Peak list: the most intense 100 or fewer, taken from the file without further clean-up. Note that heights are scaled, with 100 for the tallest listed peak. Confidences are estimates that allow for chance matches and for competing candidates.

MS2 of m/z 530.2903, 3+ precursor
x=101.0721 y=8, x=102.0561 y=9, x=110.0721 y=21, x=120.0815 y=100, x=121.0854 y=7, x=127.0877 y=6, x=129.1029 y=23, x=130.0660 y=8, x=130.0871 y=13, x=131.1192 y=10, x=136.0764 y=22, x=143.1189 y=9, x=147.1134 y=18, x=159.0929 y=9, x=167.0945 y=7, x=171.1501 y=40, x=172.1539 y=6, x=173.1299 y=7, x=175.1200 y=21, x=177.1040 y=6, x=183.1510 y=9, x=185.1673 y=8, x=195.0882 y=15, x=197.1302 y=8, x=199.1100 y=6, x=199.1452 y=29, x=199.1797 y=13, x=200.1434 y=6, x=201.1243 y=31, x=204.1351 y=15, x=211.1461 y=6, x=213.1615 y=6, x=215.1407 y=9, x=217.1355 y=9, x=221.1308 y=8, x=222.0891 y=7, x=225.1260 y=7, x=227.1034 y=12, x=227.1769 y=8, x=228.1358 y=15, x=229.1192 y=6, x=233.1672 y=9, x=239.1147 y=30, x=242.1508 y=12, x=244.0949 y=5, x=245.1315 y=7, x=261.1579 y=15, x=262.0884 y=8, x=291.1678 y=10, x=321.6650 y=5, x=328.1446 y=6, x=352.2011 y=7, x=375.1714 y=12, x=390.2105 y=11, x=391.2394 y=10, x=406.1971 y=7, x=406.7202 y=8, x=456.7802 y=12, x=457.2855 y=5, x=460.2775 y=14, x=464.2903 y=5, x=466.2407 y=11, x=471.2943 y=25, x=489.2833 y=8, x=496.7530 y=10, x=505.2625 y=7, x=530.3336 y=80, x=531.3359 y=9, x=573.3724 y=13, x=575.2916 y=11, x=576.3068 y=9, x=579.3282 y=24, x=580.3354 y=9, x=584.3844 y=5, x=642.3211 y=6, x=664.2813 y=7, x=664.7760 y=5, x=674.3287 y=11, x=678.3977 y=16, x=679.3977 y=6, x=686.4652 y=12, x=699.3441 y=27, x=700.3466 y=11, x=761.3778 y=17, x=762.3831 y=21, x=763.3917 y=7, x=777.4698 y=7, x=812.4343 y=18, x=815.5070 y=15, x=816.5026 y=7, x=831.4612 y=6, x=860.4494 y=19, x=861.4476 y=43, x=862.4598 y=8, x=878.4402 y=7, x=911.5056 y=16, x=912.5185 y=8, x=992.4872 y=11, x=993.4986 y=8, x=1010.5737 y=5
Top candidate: M[+15.9949]NLPGEVTFLPLNK [probable, 90%]
Calculated mass: 1587.8331 Da
Error: +10.1 ppm
Bonds covered: 6 of 13
Source protein: Structural maintenance of chromosomes protein 3 (SMC3, Q9UQE7)
Neutral mass: 1587.849 Da
Order taken from the database: M1-N2, P4-F9, P11-L12
Matched peaks: F immonium = 120.0815, y4 = 471.2943, y1-H2O = 129.1029, y1 = 147.1134, y2 = 261.1579, y1-NH3 = 130.0871, b3 = 375.1714, E immonium = 102.0561, b2 = 262.0884, F immonium iso1 = 121.0854, y5 = 584.3844

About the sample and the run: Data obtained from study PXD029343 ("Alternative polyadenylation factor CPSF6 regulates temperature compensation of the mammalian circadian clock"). The sample was sourced from Homo sapiens. The study asks how knockdown of the polyadenylation factor CPSF6 alters temperature compensation of the circadian clock in human U-2 OS cells. Control (non-silencing shRNA) and CPSF6 knockdown cells were grown at 32, 37 and 39 °C in four replicates each. Proteomes were compared alongside 3′-end RNA-seq. The sample: strain: U-2 OS; material: cells. The proteins were cleaved with trypsin. These are HCD spectra acquired on Q Exactive HF.